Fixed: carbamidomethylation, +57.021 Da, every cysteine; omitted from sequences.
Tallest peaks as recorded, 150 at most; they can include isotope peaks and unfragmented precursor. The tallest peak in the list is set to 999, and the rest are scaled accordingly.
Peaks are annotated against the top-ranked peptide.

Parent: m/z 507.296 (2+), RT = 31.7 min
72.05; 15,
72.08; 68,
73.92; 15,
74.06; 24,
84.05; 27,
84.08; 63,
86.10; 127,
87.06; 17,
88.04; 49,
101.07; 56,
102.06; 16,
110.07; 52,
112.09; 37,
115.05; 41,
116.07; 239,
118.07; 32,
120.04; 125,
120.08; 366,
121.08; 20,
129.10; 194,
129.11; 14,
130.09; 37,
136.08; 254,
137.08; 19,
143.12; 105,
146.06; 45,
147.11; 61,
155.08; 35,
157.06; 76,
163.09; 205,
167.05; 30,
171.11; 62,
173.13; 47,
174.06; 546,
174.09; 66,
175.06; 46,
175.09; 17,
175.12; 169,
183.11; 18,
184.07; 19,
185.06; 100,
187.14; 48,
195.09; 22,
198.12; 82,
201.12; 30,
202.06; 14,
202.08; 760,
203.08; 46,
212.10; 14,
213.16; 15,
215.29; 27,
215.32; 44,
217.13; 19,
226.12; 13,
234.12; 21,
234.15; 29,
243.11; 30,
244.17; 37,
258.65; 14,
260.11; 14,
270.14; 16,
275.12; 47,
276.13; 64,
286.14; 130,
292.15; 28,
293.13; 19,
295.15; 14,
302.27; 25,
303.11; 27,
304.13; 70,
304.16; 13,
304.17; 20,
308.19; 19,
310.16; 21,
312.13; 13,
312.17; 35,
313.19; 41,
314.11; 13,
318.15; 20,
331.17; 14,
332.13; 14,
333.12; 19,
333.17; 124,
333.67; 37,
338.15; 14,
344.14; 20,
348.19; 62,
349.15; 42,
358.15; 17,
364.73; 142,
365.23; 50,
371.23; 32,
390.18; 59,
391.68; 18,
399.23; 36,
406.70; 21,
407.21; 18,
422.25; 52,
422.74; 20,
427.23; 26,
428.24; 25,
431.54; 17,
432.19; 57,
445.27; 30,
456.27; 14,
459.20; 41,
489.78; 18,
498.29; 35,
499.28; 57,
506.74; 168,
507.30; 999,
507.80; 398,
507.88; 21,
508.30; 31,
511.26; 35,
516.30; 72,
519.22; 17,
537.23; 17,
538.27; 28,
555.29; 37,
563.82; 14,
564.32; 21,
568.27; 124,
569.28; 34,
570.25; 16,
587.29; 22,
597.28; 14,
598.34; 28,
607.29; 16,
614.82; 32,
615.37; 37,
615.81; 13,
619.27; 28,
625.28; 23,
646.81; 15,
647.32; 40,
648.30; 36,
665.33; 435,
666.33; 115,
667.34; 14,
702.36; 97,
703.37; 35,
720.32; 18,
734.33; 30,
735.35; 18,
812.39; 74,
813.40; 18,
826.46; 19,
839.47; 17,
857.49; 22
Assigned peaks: 175.12 (y1 +R), 445.27 (y4 +GGR), 516.30 (y5 +A), 258.65 (y5++), 615.37 (y6 +V), 308.19 (y6++), 364.73 (y7++ +L), 422.25 (y8++ +D), 171.11 (b2 +GI), 286.14 (b3 +D), 399.23 (b4 +L), 498.29 (b5 +V), 839.47 (b9), 499.28 (y5-NH3), 598.34 (y6-NH3), 826.46 (y8-NH3), 143.12 (a2), 371.23 (a4), 72.08 (imm. V), 86.10 (imm. L/I), 88.04 (imm. D), 112.09 (imm. R-NH3), 129.11 (imm. R), 365.23 (y7++ iso1), 422.74 (y8++ iso1)
Proposed sequence: GIDLVAGGRR (99%)
Mods: none; Calculated mass: 1012.5778 Da; Matched intensity: 14%; Bonds covered: 6 of 9; Measured neutral mass: 1012.577 Da

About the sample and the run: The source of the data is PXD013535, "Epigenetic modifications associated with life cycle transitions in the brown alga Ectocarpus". organism=Ectocarpus siliculosus. Conditions of this sample: strain: Ec32; material: histones from isolated nuclei; extract: acid-extracted histones, SDS-PAGE gel band, protease digest. The proteins had been digested by trypsin. Instrument: Q Exactive HF-X, HCD.